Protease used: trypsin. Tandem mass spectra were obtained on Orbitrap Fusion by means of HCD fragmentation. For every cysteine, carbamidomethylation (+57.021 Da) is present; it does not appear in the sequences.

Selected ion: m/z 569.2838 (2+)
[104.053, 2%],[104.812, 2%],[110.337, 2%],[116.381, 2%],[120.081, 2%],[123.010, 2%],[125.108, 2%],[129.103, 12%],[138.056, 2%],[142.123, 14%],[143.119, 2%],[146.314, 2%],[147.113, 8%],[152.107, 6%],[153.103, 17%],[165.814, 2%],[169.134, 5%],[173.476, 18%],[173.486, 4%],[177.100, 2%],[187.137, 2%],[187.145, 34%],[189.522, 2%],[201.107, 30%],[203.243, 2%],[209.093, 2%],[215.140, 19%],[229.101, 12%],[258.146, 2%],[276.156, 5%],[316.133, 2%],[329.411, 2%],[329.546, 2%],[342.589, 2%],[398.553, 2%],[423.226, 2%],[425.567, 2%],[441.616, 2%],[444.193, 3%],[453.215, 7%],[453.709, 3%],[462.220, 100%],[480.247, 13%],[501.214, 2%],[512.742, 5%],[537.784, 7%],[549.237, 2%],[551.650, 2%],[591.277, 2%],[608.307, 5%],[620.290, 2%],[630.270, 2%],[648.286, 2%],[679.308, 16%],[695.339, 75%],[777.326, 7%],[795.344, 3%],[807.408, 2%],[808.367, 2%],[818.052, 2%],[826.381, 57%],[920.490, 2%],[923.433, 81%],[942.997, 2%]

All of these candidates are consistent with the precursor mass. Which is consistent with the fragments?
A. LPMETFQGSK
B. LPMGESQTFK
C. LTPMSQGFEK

C: LTPMSQGFEK.

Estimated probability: 0.99
Annotated peaks: 104.05 [M immonium] | 120.08 [F immonium] | 129.10 [y1-H2O] | 147.11 [y1] | 187.15 [a2] | 201.11 [PM-CO internal] | 215.14 [b2] | 229.10 [PM internal] | 258.15 [y2-H2O] | 276.16 [y2] | 316.13 [PMS internal] | 423.23 [y3] | 444.19 [PMSQ internal] | 453.22 [y8-H2O^2] | 453.71 [y8-NH3^2] | 462.22 [y8^2] | 480.25 [y4] | 501.21 [PMSQG internal] | 512.74 [y9^2] | 591.28 [y5-NH3] | 608.31 [y5] | 648.29 [PMSQGF internal] | 695.34 [y6] | 808.37 [y7-H2O] | 826.38 [y7] | 923.43 [y8]